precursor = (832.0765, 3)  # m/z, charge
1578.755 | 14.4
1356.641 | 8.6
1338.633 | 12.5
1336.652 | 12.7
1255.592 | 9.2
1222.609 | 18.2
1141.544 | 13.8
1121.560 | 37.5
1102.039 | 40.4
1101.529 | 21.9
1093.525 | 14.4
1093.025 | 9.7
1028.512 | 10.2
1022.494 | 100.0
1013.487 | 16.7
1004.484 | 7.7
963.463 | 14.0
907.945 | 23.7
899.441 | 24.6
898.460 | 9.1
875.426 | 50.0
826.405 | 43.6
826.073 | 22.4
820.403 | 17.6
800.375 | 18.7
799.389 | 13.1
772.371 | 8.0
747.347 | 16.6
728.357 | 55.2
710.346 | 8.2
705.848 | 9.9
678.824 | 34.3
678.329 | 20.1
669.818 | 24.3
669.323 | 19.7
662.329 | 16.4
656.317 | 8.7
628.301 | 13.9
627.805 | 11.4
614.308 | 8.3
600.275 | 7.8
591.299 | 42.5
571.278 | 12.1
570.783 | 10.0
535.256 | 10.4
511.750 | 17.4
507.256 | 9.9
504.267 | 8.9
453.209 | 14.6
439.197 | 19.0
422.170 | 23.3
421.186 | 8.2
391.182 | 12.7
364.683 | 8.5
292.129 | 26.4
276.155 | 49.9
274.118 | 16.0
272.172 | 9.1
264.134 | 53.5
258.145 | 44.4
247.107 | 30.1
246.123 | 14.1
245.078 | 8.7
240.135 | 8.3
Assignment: QYFLQHVNQNTVFFHSLDEK
Assignment confidence: firm, 99%
Competing matches: none
Modifications: none
Elemental formula: C115H164N30O33
Calculated monoisotopic mass: 2493.2077 Da
Cleavages seen: 14 of 19
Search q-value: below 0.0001
Protein: Ribonucleoside-diphosphate reductase (Pden_4377, A1BA97)
Measured neutral mass: 2493.208 Da
Order not fixed by the main ion series: Q1-Y2, L4-Q5, H6-V7, N8-Q9, E19-K20
Annotated peaks:
1578.755 | 14.4 [y13+]
1356.641 | 8.6 [b11-NH3+]
1338.633 | 12.5 [none]
1336.652 | 12.7 [y11+]
1255.592 | 9.2 [b10-NH3+]
1222.609 | 18.2 [y10+]
1141.544 | 13.8 [b9-NH3+]
1121.560 | 37.5 [y9+]
1102.039 | 40.4 [y18++]
1101.529 | 21.9 [b18-NH3++]
1093.525 | 14.4 [none]
1093.025 | 9.7 [none]
1028.512 | 10.2 [y17++]
1022.494 | 100.0 [y8+]
1013.487 | 16.7 [b8-NH3+]
1004.484 | 7.7 [y8-H2O+]
963.463 | 14.0 [y16-NH3++]
907.945 | 23.7 [y15++]
899.441 | 24.6 [b7-NH3+]
898.460 | 9.1 [b7-H2O+]
875.426 | 50.0 [y7+]
826.405 | 43.6 [p-NH3+++]
826.073 | 22.4 [p-H2O+++]
820.403 | 17.6 [none]
800.375 | 18.7 [b6-NH3+]
799.389 | 13.1 [b6-H2O+]
772.371 | 8.0 [none]
747.347 | 16.6 [none]
728.357 | 55.2 [y6+]
710.346 | 8.2 [y6-H2O+]
705.848 | 9.9 [none]
678.824 | 34.3 [b11-NH3++]
678.329 | 20.1 [b11-H2O++]
669.818 | 24.3 [none]
669.323 | 19.7 [none]
662.329 | 16.4 [b5-H2O+]
656.317 | 8.7 [none]
628.301 | 13.9 [b10-NH3++]
627.805 | 11.4 [b10-H2O++]
614.308 | 8.3 [none]
600.275 | 7.8 [none]
591.299 | 42.5 [y5+]
571.278 | 12.1 [b9-NH3++]
570.783 | 10.0 [b9-H2O++]
535.256 | 10.4 [b4-NH3+]
511.750 | 17.4 [y8++]
507.256 | 9.9 [none]
504.267 | 8.9 [y4+]
453.209 | 14.6 [int. HSLD]
439.197 | 19.0 [b3+]
422.170 | 23.3 [b3-NH3+]
421.186 | 8.2 [b3-H2O+]
391.182 | 12.7 [y3+]
364.683 | 8.5 [y6++]
292.129 | 26.4 [b2+]
276.155 | 49.9 [y2+]
274.118 | 16.0 [b2-H2O+]
272.172 | 9.1 [none]
264.134 | 53.5 [a2+]
258.145 | 44.4 [y2-H2O+]
247.107 | 30.1 [none]
246.123 | 14.1 [none]
245.078 | 8.7 [int. DE]
240.135 | 8.3 [none]

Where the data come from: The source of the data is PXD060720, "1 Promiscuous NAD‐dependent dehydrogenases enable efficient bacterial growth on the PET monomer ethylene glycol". The analysed material came from Paracoccus denitrificans SD1. Sample details: material: cells. Enzyme: trypsin. MS instrument: Orbitrap Exploris 480 | fragmentation: HCD.